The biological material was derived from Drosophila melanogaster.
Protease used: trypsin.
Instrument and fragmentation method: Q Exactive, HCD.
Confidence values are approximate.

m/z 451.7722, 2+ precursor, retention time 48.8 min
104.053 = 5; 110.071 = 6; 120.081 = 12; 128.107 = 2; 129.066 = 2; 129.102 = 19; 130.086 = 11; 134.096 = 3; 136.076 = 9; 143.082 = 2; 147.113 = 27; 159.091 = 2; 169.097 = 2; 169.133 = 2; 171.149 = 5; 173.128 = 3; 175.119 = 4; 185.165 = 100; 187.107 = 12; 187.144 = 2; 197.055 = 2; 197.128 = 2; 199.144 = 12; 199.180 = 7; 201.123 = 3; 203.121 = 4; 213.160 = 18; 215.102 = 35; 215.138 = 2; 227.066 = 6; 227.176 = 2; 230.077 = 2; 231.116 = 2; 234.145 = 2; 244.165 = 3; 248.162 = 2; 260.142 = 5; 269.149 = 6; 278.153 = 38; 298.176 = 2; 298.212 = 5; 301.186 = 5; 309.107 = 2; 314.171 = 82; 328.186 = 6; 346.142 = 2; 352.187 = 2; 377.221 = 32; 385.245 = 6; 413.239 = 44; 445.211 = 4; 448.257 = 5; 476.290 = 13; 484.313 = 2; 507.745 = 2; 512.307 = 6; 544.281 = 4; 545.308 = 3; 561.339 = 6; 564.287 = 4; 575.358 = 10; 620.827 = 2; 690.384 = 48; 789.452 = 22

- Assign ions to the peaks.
  147.113 y1 +K
278.153 y2 +M
377.221 y3 +V
476.290 y4 +V
575.358 y5 +V
690.384 y6 +D
789.452 y7 +V
213.160 b2 +IV
328.186 b3 +D
129.102 y1-H2O
130.086 y1-NH3
260.142 y2-H2O
185.165 a2
171.149 VV-CO internal
187.107 VD-CO internal
199.144 VV internal
203.121 VM-CO internal
215.102 VD internal
231.116 VM internal
298.212 VVV internal
314.171 VDV internal
413.239 VDVV internal
104.053 immonium M

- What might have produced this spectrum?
  IVDVVVMK
How sure: confident, 99%
Could also be: nothing close

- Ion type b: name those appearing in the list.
  b2 and b3.

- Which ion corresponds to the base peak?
  The ion at m/z 185.165 is a2, corresponding to the first 2 residues (IV), charge 1+, minus CO.